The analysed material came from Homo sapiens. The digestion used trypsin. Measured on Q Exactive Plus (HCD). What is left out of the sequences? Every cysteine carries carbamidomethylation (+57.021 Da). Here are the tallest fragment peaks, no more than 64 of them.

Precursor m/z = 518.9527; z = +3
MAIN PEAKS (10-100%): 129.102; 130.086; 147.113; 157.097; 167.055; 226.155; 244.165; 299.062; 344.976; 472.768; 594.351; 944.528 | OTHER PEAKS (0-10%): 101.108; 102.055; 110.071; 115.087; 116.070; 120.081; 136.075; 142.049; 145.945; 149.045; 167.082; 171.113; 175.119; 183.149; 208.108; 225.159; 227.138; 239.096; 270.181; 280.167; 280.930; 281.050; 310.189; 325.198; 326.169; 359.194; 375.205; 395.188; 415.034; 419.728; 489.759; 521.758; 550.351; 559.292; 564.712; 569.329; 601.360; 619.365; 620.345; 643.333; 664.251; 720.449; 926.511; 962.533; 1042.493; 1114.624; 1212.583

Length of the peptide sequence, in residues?
The peptide has 14 residues.

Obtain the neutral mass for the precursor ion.
1553.836 Da, i.e. (m/z − 1.00728) × 3.

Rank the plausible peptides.
1. VGLPARPKS(ph)PLDPK (99%)

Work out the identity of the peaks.
immonium K	101.108
a2	129.102
y1-NH3	130.086
y1	147.113
b2	157.097
GL internal	171.113
y2-H2O	226.155
y2-NH3	227.138
y2	244.165
b3	270.181
PAR internal	325.198
PLD internal	326.169
y3	359.194
y9++	559.292
y5	569.329
y11-H3PO4++	594.351
y11++	643.333

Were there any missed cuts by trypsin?
Missed after K8; count 1.